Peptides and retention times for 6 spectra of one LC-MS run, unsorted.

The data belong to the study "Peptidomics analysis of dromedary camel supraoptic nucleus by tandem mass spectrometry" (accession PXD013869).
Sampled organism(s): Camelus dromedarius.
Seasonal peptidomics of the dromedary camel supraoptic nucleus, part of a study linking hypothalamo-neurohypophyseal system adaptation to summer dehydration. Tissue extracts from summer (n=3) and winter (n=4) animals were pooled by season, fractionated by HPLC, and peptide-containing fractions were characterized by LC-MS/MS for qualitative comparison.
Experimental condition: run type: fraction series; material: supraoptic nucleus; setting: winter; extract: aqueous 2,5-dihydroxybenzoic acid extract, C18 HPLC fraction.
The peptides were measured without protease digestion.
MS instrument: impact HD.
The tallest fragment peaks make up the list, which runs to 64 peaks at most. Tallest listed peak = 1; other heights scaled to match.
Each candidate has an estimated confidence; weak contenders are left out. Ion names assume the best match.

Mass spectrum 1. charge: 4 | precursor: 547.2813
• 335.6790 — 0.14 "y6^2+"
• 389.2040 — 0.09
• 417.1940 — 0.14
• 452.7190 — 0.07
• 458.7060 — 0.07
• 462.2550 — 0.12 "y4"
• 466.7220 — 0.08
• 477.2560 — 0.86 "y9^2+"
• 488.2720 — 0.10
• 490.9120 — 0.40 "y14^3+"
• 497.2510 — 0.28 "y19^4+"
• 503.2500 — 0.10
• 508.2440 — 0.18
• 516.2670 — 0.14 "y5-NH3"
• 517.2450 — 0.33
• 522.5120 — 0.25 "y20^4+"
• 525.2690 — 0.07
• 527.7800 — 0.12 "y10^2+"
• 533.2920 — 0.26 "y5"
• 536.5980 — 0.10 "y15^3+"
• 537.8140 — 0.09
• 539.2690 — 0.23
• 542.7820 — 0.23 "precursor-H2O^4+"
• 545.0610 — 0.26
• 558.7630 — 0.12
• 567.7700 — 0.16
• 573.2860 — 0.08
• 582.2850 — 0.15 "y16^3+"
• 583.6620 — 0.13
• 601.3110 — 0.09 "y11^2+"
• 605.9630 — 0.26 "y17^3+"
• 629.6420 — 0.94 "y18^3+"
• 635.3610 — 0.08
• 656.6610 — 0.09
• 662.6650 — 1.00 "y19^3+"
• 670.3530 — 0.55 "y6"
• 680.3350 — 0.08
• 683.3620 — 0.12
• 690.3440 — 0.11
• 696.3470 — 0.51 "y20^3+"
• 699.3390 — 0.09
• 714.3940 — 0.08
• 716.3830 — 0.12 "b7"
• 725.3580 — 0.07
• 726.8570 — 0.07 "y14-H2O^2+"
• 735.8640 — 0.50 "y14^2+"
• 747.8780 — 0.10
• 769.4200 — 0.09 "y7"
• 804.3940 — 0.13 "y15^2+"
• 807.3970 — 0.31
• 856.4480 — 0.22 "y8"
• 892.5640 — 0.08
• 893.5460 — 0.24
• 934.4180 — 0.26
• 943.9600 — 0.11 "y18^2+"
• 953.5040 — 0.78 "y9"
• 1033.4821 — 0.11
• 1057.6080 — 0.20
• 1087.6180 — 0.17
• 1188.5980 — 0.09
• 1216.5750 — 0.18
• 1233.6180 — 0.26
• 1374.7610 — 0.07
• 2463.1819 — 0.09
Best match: VTVAAHHPGDFTPSVHASLDK
ID confidence: 0.99
RT (min): 33.9

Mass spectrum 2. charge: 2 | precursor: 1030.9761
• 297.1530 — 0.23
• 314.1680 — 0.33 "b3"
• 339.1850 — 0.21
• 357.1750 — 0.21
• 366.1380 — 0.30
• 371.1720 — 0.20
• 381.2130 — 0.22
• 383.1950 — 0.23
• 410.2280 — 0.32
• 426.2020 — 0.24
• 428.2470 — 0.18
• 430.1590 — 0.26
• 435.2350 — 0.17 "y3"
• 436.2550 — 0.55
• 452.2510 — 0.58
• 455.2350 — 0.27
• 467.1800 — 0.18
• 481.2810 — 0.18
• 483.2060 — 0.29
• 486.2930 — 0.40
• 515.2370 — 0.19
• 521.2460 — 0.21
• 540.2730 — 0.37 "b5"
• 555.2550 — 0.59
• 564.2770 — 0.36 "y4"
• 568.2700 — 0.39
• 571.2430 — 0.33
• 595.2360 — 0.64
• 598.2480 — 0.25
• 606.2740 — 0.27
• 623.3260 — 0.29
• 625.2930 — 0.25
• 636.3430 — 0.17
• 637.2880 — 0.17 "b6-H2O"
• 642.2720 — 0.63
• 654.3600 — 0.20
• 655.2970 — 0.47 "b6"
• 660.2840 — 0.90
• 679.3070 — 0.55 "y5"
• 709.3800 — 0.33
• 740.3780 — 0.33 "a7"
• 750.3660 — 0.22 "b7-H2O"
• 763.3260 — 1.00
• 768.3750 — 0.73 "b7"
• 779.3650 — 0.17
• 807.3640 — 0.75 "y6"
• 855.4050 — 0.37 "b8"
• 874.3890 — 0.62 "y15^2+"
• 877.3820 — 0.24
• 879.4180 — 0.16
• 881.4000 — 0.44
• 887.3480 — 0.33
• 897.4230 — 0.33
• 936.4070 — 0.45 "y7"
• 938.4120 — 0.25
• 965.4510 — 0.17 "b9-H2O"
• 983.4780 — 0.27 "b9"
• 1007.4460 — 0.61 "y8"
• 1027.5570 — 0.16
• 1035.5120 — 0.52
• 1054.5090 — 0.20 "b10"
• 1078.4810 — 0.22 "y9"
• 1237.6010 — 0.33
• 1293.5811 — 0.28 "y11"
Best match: ALEPEDLSQAAEQDEM(ox)RL
ID confidence: 0.99
RT (min): 56.0

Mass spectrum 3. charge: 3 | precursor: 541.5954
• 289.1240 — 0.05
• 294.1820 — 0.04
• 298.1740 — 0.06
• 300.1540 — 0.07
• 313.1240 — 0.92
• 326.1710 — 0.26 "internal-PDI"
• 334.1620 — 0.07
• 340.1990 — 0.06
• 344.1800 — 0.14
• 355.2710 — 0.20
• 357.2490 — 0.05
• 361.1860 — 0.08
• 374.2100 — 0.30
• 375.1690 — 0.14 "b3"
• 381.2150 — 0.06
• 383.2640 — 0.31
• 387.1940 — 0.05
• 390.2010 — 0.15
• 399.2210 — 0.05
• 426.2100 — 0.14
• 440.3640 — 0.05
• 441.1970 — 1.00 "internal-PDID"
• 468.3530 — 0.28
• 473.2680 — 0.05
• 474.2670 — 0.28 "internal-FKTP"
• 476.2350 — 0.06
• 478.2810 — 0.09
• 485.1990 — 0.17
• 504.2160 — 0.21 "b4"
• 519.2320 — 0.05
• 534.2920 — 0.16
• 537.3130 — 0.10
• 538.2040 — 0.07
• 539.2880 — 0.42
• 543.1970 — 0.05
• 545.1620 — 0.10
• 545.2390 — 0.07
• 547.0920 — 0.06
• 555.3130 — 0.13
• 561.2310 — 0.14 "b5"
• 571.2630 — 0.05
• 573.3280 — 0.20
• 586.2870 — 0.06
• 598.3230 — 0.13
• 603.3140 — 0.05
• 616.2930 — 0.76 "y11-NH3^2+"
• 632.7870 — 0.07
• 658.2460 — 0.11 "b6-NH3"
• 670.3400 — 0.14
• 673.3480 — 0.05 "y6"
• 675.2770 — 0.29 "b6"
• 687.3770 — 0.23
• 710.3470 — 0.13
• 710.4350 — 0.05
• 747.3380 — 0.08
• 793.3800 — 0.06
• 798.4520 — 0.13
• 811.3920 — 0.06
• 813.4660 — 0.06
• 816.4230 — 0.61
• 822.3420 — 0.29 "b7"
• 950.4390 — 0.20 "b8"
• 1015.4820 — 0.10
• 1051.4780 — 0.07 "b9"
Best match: KMDEGNFKTPDIDL
ID confidence: 0.99
RT (min): 49.3

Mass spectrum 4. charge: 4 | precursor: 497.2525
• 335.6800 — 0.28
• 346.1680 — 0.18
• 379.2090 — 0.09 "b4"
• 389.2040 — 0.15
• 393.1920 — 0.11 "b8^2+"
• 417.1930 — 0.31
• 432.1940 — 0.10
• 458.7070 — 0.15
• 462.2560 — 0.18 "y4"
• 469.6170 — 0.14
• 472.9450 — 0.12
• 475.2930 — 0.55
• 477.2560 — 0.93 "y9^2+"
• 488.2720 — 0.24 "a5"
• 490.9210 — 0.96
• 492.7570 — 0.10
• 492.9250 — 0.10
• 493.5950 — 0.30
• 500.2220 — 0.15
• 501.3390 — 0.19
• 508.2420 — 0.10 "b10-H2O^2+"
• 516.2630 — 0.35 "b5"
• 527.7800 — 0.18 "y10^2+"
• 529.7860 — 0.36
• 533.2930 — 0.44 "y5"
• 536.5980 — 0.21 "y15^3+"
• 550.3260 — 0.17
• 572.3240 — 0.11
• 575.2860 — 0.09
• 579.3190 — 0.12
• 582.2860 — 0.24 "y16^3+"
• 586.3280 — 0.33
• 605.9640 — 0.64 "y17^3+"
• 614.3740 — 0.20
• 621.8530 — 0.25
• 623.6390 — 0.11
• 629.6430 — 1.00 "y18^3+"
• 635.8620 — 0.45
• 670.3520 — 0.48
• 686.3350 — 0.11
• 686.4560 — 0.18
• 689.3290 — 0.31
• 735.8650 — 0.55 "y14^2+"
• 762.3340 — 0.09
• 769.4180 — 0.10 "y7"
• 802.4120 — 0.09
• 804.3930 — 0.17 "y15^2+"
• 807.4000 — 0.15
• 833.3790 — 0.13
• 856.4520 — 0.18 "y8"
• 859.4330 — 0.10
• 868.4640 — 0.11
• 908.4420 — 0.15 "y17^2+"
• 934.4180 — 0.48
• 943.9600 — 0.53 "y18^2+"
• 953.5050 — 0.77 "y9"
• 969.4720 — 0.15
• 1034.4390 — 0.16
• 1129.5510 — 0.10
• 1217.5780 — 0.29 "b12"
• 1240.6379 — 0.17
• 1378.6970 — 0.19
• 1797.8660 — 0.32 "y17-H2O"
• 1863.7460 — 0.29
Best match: VAAHHPGDFTPSVHASLDK
ID confidence: 0.99
RT (min): 29.8

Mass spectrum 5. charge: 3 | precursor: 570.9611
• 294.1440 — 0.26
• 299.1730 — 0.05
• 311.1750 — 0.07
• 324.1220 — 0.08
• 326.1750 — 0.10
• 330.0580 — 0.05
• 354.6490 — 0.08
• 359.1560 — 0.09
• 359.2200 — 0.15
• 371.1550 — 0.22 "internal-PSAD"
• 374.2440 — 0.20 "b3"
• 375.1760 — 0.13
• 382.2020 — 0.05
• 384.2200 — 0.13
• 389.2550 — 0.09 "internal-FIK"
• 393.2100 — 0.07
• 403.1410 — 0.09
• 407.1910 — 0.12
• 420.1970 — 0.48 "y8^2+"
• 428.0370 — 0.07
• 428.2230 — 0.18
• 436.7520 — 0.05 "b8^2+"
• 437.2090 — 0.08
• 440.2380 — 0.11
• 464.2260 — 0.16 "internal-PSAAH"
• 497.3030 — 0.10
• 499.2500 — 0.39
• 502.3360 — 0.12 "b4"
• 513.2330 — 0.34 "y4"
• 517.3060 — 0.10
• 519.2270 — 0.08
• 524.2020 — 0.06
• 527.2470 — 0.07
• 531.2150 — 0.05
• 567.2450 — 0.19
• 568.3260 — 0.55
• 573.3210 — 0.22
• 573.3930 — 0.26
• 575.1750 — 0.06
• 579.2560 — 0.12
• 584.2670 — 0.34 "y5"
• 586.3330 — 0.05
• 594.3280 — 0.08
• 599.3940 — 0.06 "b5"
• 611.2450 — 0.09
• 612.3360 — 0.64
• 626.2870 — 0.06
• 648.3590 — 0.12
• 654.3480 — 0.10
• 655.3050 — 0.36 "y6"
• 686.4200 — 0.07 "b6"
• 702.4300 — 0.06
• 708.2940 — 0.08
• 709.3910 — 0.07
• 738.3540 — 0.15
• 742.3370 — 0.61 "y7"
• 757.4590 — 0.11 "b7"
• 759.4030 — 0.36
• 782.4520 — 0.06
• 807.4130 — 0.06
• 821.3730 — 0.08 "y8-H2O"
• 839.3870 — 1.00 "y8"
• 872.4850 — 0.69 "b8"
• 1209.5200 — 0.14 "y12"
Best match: IFIKPSADPSAAHDEL
ID confidence: 0.99
RT (min): 42.4

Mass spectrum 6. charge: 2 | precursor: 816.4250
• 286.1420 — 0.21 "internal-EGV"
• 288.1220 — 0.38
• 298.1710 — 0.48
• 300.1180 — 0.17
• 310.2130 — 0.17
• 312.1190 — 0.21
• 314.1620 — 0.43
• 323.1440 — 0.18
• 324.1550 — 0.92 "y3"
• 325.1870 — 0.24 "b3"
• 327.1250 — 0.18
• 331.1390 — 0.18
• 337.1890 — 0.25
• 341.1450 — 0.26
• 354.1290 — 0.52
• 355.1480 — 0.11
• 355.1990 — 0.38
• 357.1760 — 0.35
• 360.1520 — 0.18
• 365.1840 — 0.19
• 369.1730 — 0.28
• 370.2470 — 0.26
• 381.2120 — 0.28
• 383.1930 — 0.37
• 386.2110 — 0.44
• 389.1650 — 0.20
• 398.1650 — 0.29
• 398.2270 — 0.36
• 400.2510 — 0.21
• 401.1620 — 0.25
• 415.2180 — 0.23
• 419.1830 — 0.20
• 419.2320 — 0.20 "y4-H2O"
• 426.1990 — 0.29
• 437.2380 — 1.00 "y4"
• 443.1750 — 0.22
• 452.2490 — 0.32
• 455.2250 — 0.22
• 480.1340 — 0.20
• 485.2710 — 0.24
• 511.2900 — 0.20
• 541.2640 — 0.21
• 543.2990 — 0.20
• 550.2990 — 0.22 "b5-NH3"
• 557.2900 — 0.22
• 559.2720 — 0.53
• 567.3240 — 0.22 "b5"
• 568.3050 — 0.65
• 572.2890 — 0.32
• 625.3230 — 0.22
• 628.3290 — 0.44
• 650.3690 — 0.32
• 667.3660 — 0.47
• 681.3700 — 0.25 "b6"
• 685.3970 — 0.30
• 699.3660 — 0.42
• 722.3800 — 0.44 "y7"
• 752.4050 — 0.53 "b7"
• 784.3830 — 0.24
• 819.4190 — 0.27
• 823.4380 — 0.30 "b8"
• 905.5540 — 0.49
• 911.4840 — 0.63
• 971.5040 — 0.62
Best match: PNIKNNAASEGVLASF
ID confidence: 0.99
RT (min): 51.5